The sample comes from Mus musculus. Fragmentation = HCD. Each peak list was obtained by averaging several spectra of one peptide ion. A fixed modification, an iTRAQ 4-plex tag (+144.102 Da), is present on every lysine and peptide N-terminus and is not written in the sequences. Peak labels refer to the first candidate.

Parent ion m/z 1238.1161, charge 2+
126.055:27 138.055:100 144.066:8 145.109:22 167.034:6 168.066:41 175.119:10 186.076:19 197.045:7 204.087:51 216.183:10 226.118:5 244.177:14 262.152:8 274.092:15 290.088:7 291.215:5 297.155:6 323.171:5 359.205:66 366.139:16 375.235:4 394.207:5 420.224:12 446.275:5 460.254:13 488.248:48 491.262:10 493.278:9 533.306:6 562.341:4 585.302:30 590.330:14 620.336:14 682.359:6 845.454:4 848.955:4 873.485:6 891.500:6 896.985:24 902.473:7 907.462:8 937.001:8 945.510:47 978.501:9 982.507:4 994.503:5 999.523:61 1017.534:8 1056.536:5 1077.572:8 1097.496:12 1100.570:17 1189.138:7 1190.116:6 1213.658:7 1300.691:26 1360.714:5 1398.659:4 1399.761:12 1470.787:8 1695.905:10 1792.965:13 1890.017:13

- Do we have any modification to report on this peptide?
  Affirmative: phosphorylation on S17.

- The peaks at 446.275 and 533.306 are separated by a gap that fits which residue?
  The residue matching the gap of 87.031 is serine (S), residue mass 87.032.

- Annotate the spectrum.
  145.109 is whole tag, 175.119 is y1, 216.183 is a1, 226.118 is internal PQ, 244.177 is b1, 262.152 is y2, 297.155 is internal PQA, 323.171 is internal PPQ, 359.205 is b2, 375.235 is y3, 394.207 is internal PPQA, 420.224 is internal PPPQ, 446.275 is y4, 460.254 is a3, 488.248 is b3, 491.262 is internal PPPQA, 493.278 is internal PPQAV, 533.306 is y5, 585.302 is b4, 590.330 is internal PPPQAV, 620.336 is y6, 682.359 is b5, 845.454 is y9-H3PO4, 896.985 is y19-H3PO4 2+, 902.473 is y10-H3PO4, 907.462 is b7, 945.510 is y20-H3PO4 2+, 978.501 is b8, 994.503 is y20 2+, 999.523 is y11-H3PO4, 1077.572 is b9, 1097.496 is y11, 1100.570 is y12-H3PO4, 1189.138 is prec-H3PO4 2+, 1213.658 is y13-H3PO4, 1300.691 is y14-H3PO4, 1360.714 is b12-H2O, 1398.659 is y14, 1399.761 is y15-H3PO4, 1470.787 is y16-H3PO4, 1695.905 is y18-H3PO4, 1792.965 is y19-H3PO4, 1890.017 is y20-H3PO4

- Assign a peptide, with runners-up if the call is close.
  VDEPPPQAVSLTPGGVS[Phospho]SSALSR [95%]

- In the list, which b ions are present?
  b1, b2, b3, b4, b5, b7, b8 and b9.

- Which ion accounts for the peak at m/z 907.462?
  The peak at m/z 907.462 comes from b7, that is, the first 7 residues (VDEPPPQ), charge 1+.

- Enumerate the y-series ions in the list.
  y1, y2, y3, y4, y5, y6, y11, y14 and y20.